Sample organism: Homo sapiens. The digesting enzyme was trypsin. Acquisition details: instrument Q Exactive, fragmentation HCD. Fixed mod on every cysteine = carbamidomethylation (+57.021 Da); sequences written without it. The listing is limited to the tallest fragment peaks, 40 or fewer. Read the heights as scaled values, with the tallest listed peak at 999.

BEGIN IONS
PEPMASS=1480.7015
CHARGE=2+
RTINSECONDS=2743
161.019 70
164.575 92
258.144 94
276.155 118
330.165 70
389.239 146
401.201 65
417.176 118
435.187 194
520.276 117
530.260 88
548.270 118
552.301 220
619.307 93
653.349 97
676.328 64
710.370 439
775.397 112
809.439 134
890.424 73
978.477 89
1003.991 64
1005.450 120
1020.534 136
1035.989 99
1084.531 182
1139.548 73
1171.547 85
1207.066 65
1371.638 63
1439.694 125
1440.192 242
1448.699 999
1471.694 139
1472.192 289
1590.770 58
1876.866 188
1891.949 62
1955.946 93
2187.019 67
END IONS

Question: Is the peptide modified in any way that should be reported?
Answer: Yes - oxidation on M20.

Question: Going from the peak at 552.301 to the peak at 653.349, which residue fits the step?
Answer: Peak-to-peak difference 101.048; matches threonine (T), residue mass 101.048.

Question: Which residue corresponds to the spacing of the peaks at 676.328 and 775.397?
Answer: The residue matching the gap of 99.069 is valine (V), residue mass 99.068.

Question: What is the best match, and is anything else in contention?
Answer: FASEIAGVDDLGTTGRGNDM[+15.9949]QVGTYIEK (confidence 0.99)

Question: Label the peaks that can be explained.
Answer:
258.14 y2-H2O
276.16 y2
330.17 internal SEI
389.24 y3
401.20 internal ASEI
417.18 b4-H2O
435.19 b4
520.28 a5
530.26 b5-H2O
548.27 b5
552.30 y4
619.31 b6
653.35 y5
676.33 b7
710.37 y6
775.40 b8
809.44 y7
890.42 b9
978.48 y18++
1003.99 y19-CH4SO++
1005.45 b10
1020.53 y9-CH4SO
1035.99 y19++
1084.53 y9
1139.55 y22-CH4SO++
1171.55 y22++
1207.07 y23++
1371.64 y26++
1448.70 prec-CH4SO++
1471.69 prec-H2O++
1472.19 prec-NH3++
1590.77 b16
1876.87 b19
1891.95 y18-CH4SO
1955.95 y18
2187.02 b22-CH4SO

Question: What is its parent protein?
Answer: NADH-ubiquinone oxidoreductase 75 kDa subunit, mitochondrial (NDUFS1, P28331), residues 185 to 212.